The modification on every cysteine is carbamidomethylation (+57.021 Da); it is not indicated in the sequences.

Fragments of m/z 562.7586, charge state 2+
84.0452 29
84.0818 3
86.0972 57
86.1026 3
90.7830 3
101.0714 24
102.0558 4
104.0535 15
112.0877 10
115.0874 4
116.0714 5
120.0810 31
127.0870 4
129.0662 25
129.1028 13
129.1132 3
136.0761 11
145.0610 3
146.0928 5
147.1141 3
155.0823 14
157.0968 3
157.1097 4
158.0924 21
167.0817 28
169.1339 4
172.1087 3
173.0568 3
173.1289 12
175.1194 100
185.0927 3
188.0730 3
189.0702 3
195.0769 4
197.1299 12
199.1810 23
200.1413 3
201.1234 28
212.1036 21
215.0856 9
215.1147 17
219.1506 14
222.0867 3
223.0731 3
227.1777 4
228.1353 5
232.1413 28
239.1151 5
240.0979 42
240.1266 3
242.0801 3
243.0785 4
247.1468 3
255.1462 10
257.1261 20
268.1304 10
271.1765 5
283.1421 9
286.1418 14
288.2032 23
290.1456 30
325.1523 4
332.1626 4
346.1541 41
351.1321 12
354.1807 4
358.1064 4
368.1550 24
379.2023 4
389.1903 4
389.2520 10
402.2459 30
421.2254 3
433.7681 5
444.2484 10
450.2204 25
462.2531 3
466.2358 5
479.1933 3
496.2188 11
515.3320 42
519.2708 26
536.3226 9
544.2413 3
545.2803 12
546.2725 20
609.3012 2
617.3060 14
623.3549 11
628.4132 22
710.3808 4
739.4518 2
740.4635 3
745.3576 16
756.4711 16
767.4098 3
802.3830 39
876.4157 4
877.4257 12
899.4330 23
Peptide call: (pyro)-QMDGSSFTLR [0.99]
Mass error: +5.2 ppm
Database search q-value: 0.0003
Protein: Saccharopine dehydrogenase-like oxidoreductase (SCCPDH, A0ABI7WS54)
Protein positions: 330-339
Organism: Felis catus
Measured neutral mass: 1123.503 Da
Order not shown by the fragments: Q1-M2
Fragment assignments: 84.0452 = a1 | 86.0972 = L/I immonium | 101.0714 = Q immonium | 104.0535 = M immonium | 112.0877 = R-NH3 immonium | 120.0810 = F immonium | 129.1132 = R immonium | 157.1097 = y1-H2O | 158.0924 = y1-NH3 | 175.1194 = y1 | 215.0856 = a2 | 243.0785 = b2 | 271.1765 = y2-NH3 | 288.2032 = y2 | 358.1064 = b3 | 389.2520 = y3 | 536.3226 = y4 | 623.3549 = y5 | 710.3808 = y6 | 767.4098 = y7

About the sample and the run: Sample from Felis catus. Sample details: material: brain tissue; health: healthy. Enzymatic digestion was performed using trypsin. MS2 spectra: HCD, acquired on Q Exactive HF.